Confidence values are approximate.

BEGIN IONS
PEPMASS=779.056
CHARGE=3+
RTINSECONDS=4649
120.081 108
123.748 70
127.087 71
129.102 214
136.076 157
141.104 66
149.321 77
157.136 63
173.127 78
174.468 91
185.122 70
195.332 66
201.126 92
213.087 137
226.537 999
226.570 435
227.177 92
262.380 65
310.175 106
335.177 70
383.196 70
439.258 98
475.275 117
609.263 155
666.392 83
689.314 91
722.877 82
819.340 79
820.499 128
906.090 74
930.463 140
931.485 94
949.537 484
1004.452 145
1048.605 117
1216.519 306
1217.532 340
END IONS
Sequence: GPDIKPVIEVAPDWESYEYK [0.90]
Modified residues: none | Calculated monoisotopic mass: 2334.1420 Da | Matched intensity: 43% | Bonds covered: 8 of 19 | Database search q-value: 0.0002 | From protein: Elongation factor 1-gamma (FOMPIDRAFT_1025472, S8DUG1) | Residues: 367-386 | Residues whose order the peaks leave open: G1-I4, K5-I8, P12-D13, W14-E15, S16-E18, Y19-K20
Fragment annotation: y2 (310.175), y5 (689.314), y7 (1004.452), y9 (1216.519), b4 (383.196), b8 (820.499), b9 (949.537), b9++ (475.275), b10 (1048.605), y1-H2O (129.102), a2 (127.087), internal-PVIE (439.258), imm Y (136.076), y9 13C (1217.532)

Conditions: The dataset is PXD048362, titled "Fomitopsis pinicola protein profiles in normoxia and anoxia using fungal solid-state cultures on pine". Organism: Fomitopsis pinicola. The digestion used trypsin. MS/MS acquired on Orbitrap Exploris 480.